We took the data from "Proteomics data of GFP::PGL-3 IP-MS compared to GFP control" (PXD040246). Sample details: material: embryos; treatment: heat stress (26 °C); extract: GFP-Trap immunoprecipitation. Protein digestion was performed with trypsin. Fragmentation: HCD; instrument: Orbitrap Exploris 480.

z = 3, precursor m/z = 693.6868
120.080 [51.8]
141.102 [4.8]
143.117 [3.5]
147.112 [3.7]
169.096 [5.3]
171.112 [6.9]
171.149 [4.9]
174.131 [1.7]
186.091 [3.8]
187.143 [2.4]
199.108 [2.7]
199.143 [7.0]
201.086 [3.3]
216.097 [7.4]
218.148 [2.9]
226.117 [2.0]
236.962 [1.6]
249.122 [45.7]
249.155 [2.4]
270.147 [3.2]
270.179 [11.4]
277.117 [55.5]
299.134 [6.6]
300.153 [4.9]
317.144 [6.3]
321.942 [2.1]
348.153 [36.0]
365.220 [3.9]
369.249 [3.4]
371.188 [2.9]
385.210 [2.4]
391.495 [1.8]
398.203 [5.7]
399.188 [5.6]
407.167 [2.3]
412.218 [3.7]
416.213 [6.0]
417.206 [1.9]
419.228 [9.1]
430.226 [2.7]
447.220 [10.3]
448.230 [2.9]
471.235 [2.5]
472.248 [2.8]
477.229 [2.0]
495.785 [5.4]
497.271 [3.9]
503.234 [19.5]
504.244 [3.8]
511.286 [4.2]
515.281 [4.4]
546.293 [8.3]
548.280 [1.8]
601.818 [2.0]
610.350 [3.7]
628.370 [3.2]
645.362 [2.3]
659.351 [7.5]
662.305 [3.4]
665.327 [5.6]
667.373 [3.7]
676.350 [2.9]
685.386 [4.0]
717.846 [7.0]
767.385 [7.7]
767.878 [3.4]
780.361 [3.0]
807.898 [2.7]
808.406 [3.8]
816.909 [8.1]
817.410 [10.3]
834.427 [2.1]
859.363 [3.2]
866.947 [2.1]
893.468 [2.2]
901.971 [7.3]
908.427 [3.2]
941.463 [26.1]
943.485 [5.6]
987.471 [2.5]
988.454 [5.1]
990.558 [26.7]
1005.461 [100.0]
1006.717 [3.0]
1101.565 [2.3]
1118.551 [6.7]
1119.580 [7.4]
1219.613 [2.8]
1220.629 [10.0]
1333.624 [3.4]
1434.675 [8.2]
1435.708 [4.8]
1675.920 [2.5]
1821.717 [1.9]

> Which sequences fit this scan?
FEAVVVTNTIPQDENM(ox)KK (high, 99%)

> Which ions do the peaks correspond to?
147.11 -> y1, 665.33 -> y5, 780.36 -> y6, 908.43 -> y7, 1005.46 -> y8, 503.23 -> y8++, 1118.55 -> y9, 1219.61 -> y10, 1333.62 -> y11, 1434.68 -> y12, 717.85 -> y12++, 767.39 -> y13++, 816.91 -> y14++, 901.97 -> y16++, 277.12 -> b2, 348.15 -> b3, 447.22 -> b4, 546.29 -> b5, 645.36 -> b6, 941.46 -> y8-CH4SO, 987.47 -> y8-H2O, 988.45 -> y8-NH3, 471.24 -> y8-CH4SO++, 807.90 -> y14-H2O++, 808.41 -> y14-NH3++, 893.47 -> y16-NH3++, 943.49 -> b9-H2O, 249.12 -> a2, 419.23 -> a4, 143.12 -> internal AV-CO, 171.11 -> internal AV, 171.15 -> internal VV-CO, 199.14 -> internal VV, 201.09 -> internal EA, 216.10 -> internal TN, 226.12 -> internal PQ, 270.18 -> internal AVV, 299.13 -> internal TNT-H2O, 300.15 -> internal EAV, 317.14 -> internal TNT, 369.25 -> internal AVVV, 416.21 -> internal VTNT, 430.23 -> internal TNTI, 120.08 -> immonium F, 817.41 -> y14++ M+1

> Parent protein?
ribose-phosphate diphosphokinase (prps-1, Q6AHR3), residues 393 to 410.